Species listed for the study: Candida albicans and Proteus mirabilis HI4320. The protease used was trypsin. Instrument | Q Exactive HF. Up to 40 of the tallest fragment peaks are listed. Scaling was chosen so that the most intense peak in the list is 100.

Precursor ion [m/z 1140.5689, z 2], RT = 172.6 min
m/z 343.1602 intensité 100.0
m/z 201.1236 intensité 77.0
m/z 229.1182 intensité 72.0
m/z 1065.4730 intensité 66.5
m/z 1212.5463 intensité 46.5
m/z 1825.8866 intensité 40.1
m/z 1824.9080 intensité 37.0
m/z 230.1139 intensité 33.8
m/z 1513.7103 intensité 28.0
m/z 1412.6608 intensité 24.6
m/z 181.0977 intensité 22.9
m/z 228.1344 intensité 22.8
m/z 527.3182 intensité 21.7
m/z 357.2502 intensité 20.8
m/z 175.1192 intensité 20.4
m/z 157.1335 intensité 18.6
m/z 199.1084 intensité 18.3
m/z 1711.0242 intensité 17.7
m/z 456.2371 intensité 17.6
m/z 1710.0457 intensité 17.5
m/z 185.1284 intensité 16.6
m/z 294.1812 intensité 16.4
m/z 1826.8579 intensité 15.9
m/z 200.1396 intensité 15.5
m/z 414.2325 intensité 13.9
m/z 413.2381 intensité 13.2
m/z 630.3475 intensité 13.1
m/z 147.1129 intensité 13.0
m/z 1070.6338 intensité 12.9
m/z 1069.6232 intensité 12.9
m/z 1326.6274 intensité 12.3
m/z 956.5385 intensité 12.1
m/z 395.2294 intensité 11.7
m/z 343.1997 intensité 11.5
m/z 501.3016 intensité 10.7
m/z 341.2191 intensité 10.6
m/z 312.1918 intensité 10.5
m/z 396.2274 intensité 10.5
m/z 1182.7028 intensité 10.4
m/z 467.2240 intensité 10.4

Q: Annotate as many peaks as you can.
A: 343.1602 -> b3, 201.1236 -> a2, 229.1182 -> b2, 1065.4730 -> y8, 1212.5463 -> y9, 1824.9080 -> y15, 1513.7103 -> y12, 1412.6608 -> y11, 181.0977 -> internal PT-H2O, 228.1344 -> internal LN, 175.1192 -> y1, 199.1084 -> internal PT, 294.1812 -> internal LPT-H2O, 200.1396 -> internal LN-CO, 413.2381 -> internal PTLT, 341.2191 -> internal LNL, 312.1918 -> internal LPT, 467.2240 -> y3

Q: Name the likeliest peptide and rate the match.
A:
1. DLNLPTLTSIFPNSNWYER, 0.99

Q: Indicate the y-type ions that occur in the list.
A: y1, y3, y8, y9, y11, y12 and y15.

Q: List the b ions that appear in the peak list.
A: b2 and b3.